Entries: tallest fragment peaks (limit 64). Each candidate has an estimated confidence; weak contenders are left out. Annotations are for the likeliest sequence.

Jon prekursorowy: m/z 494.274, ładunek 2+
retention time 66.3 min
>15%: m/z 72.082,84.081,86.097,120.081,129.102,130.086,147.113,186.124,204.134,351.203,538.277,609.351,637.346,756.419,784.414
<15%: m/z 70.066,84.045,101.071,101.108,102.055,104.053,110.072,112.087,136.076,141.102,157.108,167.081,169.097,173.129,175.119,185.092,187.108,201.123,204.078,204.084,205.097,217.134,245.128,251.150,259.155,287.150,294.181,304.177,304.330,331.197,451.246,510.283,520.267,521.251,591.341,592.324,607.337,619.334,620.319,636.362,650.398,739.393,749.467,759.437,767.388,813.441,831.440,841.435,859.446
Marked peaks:
m/z 120.081: imm. F
m/z 129.102: y(1)-H2O
m/z 204.134: y(2)
m/z 84.081: imm. K-NH3
m/z 147.113: y(1)
m/z 637.346: b(5)
m/z 609.351: a(5)
m/z 130.086: y(1)-NH3
m/z 72.082: imm. V
m/z 756.419: a(6)
m/z 186.124: y(2)-H2O
m/z 351.203: y(3)
m/z 538.277: b(4)
m/z 784.414: b(6)
m/z 841.435: b(7)
m/z 187.108: y(2)-NH3
m/z 813.441: a(7)
m/z 101.108: imm. K
m/z 520.267: b(4)-H2O
m/z 620.319: b(5)-NH3
m/z 112.087: imm. R-NH3
m/z 205.097: int(FG)
m/z 287.150: b(2)-NH3
m/z 451.246: b(3)
m/z 767.388: b(6)-NH3
m/z 619.334: b(5)-H2O
m/z 521.251: b(4)-NH3
m/z 831.440: y(7)
m/z 304.177: b(2)
m/z 510.283: a(4)
Best candidate: RFFSVFGK (prob. 99%)
Modified residues: none | Matched intensity: 83% | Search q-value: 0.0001 | Measured neutral mass: 986.533 Da | Residues the ladder does not order: none

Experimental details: Proteins were proteolysed with trypsin. What were the spectra measured on? Q Exactive.